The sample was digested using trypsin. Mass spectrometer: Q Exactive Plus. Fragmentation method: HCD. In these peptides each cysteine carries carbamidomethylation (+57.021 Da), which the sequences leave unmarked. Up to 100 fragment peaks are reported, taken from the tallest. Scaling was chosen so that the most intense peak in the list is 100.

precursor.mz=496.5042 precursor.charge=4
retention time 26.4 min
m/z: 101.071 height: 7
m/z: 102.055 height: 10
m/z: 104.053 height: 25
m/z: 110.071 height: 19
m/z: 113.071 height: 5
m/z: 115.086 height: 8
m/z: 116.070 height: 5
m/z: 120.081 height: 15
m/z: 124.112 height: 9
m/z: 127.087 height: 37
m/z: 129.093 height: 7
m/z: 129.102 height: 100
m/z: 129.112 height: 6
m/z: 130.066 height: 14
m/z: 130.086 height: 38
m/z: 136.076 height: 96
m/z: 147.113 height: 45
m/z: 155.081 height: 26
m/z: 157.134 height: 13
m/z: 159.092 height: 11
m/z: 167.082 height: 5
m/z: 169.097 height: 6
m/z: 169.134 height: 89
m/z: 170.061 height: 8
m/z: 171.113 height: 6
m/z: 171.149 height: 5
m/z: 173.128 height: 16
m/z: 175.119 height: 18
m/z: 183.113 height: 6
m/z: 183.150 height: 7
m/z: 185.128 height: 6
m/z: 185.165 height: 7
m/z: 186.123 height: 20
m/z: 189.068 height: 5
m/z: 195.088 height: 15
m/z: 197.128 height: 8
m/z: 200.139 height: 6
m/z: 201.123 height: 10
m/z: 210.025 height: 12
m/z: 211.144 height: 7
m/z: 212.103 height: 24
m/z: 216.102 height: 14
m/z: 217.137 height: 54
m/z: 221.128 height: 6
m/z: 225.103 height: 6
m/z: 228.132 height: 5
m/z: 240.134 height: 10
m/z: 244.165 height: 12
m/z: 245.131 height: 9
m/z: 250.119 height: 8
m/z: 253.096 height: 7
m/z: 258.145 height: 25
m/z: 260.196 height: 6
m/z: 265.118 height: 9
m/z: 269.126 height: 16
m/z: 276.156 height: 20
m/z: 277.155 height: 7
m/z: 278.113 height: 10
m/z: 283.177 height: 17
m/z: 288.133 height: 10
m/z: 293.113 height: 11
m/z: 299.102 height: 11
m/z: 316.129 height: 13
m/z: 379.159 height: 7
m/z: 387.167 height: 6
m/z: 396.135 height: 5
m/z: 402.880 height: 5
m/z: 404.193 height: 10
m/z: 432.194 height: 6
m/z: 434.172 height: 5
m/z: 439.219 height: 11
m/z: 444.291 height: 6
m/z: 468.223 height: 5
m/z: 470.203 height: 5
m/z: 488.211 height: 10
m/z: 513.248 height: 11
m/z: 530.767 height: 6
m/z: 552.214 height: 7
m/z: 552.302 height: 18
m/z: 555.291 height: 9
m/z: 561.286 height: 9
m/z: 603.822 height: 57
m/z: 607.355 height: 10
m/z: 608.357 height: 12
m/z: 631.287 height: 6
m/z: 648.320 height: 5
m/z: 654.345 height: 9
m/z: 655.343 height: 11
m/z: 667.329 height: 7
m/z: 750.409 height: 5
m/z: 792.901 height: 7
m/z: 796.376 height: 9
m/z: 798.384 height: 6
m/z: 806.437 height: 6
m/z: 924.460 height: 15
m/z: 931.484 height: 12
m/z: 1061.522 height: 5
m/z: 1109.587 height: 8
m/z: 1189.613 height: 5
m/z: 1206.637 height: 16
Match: IMGPNYTPGKKEDLYEK
Conf.: very high, 99%
Could also be: nothing close
Modified residues: none
Elemental formula: C89H139N21O28S
Calculated monoisotopic mass: 1981.9819 Da
Error: +2.9 ppm
Intensity explained: 48%
Bond coverage: 14 of 16
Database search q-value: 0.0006
Neutral mass: 1981.988 Da
Fragment annotation: 129.102 is y1-H2O+; 136.076 is immonium Y; 603.822 is y10++; 217.137 is a2+; 147.113 is y1+; 130.086 is y1-NH3+; 258.145 is y2-H2O+; 104.053 is immonium M; 276.156 is y2+; 552.302 is y4+; 283.177 is int PGK; 269.126 is int GPN; 1206.637 is y10+; 924.460 is y7+; 130.066 is y2-NH3++; 513.248 is b5+; 439.219 is y3+; 655.343 is int PGKKED; 102.055 is immonium E; 654.345 is y11++; 796.376 is y6+; 245.131 is b2+; 561.286 is y14+++; 555.291 is y9++; 1109.587 is y9+; 792.901 is y13++; 667.329 is y5+; 379.159 is int NYT; 402.880 is y10+++; 1189.613 is y10-NH3+